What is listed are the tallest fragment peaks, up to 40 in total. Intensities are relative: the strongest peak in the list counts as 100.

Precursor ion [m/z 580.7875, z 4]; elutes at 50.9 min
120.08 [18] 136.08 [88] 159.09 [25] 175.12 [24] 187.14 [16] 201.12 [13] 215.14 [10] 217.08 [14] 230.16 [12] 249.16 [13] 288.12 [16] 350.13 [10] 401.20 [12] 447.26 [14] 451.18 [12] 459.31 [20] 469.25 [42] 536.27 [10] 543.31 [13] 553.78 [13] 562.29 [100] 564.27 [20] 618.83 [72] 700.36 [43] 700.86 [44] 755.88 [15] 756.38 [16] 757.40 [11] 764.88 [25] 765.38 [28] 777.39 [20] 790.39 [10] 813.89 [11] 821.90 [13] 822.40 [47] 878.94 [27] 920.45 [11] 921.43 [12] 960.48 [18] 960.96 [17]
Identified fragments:
| m/z | ion |
|---|---|
| 175.12 | y1 |
| 459.31 | y3 |
| 230.16 | y3^2+ |
| 469.25 | y7^2+ |
| 562.29 | y8^2+ |
| 618.83 | y9^2+ |
| 700.36 | y10^2+ |
| 764.88 | y11^2+ |
| 822.40 | y12^2+ |
| 878.94 | y13^2+ |
| 960.48 | y14^2+ |
| 215.14 | b2 |
| 401.20 | b4 |
| 564.27 | b5 |
| 921.43 | b8 |
| 757.40 | y6-NH3 |
| 920.45 | y7-NH3 |
| 553.78 | y8-NH3^2+ |
| 755.88 | y11-H2O^2+ |
| 756.38 | y11-NH3^2+ |
| 187.14 | a2 |
| 536.27 | a5 |
| 217.08 | TD internal |
| 288.12 | TDA internal |
| 350.13 | DAY internal |
| 451.18 | TDAY internal |
| 136.08 | imm. Y |
| 159.09 | imm. W |
| 700.86 | y10^2+ M+1 |
| 765.38 | y11^2+ M+1 |
Possible sequences:
1) ITDAYLDQ(+0.98)YLWYEADKRR (prob. 0.99)
PTMs: deamidation on Q8
Formula: C106H154N26O33
Calculated monoisotopic mass: 2319.1172 Da
Precursor mass error: +1.6 ppm
Cleavages seen: 11 of 17

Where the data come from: In terms of species, the sample is from Homo sapiens. Digestion enzyme: trypsin. Fragmentation mode: HCD.